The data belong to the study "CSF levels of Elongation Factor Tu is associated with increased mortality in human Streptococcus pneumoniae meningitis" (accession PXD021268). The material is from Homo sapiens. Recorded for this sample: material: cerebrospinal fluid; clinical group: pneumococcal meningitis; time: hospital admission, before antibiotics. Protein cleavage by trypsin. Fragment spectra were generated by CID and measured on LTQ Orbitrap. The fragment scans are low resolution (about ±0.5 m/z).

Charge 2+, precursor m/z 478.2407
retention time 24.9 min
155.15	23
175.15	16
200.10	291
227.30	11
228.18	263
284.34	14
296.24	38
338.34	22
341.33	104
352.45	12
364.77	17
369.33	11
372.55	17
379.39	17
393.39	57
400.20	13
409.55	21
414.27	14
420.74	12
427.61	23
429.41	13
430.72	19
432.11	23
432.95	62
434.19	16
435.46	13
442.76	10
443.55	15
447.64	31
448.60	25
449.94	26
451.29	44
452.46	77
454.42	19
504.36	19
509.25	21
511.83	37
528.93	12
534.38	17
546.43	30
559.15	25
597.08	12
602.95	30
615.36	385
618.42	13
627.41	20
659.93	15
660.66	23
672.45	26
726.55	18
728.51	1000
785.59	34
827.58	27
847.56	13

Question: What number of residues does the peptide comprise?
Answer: The peptide is 7 residues long.

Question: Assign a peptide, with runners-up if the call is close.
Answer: [+57.0215]-AVLYNYR
Confidence in the match: 85%
Also possible: another sequence or form - 15%

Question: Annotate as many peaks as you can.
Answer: 728.51 (y5), 615.36 (y4), 200.10 (a2), 228.18 (b2), 341.33 (b3), 452.46 (y3), 827.58 (y6), 338.34 (y2)